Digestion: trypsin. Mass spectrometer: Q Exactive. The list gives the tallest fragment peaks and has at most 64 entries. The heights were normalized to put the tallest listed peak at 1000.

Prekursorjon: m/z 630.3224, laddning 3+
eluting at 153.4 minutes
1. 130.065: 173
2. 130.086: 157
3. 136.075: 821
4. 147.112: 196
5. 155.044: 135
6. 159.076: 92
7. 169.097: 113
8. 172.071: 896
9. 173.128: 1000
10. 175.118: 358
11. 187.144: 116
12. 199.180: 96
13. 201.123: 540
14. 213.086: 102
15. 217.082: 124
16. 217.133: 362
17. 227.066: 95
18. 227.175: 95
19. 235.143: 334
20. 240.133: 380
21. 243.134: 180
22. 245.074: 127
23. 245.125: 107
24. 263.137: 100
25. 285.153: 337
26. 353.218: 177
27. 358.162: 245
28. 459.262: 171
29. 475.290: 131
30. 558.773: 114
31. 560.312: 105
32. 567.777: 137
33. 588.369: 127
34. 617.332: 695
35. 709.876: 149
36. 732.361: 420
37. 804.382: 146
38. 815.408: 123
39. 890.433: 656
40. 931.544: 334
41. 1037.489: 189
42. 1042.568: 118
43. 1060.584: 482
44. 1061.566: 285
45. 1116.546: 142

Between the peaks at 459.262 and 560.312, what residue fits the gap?
Observed difference: 101.050. Matching residue: threonine (T). Residue mass: 101.048.

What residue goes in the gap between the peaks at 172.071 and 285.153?
The residue mass of leucine or isoleucine (L/I) is 113.084, which matches the gap of 113.082.

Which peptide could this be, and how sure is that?
GNLLEDLPFGTDGTGNIR (90%)

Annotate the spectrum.
175.118 (y1); 459.262 (y4); 560.312 (y5); 617.332 (y6); 732.361 (y7); 890.433 (y9); 1037.489 (y10); 567.777 (y11^2+); 172.071 (b2); 285.153 (b3); 815.408 (y8-H2O); 1116.546 (y11-H2O); 558.773 (y11-H2O^2+); 155.044 (b2-NH3); 358.162 (int. LED)

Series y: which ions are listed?
y1, y4, y5, y6, y7, y9, y10 and y11.

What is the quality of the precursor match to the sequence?
Theoretical m/z = 630.3182, thus error = +6.7 ppm.

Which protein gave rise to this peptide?
Adhesion G protein-coupled receptor A1 (ADGRA1, A0A5F8AGH8, Macaca mulatta), residues 717 to 734.

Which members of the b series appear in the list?
b2 and b3.